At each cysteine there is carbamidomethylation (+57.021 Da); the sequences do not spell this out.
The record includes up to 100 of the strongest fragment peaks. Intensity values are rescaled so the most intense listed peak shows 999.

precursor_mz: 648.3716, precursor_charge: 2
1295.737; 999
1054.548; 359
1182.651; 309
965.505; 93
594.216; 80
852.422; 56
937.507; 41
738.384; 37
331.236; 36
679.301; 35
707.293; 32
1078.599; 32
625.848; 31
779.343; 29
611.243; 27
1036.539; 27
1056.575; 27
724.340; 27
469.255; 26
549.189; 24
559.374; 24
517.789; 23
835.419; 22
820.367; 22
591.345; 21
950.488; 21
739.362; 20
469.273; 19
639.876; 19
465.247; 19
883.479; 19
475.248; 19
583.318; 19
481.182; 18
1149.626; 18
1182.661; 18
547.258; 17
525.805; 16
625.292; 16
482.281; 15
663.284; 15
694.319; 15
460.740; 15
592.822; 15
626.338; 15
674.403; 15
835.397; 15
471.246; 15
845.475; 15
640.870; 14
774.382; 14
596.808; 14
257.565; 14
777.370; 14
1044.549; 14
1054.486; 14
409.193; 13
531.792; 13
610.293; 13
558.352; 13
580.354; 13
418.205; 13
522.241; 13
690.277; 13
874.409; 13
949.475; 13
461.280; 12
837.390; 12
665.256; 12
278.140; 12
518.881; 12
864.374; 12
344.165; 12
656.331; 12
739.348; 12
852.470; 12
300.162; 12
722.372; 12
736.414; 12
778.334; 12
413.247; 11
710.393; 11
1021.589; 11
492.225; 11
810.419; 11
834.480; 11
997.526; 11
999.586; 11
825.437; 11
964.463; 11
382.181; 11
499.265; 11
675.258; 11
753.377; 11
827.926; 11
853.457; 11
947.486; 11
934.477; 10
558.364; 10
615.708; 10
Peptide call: IKGD[Dehydrated]NIDNILAK
P(correct): 55%
Other contenders: IKGDNID[Dehydrated]NILAK - 35%
Localization is not certain.
Precursor neutral mass: 1294.729 Da
Annotated peaks (first sequence):
331.236 → y_3
418.205 → b_8-NH3(2+)
499.265 → y_9(2+)
558.364 → y_5
583.318 → y_11-NH3(2+)
738.384 → b_7
835.397 → b_8-NH3
852.422 → b_8
883.479 → y_8-NH3
937.507 → a_9
947.486 → b_9-H2O
965.505 → b_9
997.526 → y_9
1036.539 → y_10-H2O
1054.548 → y_10
1078.599 → b_10
1149.626 → b_11
1182.651 → y_11
1295.737 → parent

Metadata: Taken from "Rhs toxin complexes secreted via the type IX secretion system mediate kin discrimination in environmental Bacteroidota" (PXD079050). Organism of origin: Chryseobacterium nematophagum. Digested with trypsin. The data come from timsTOF HT.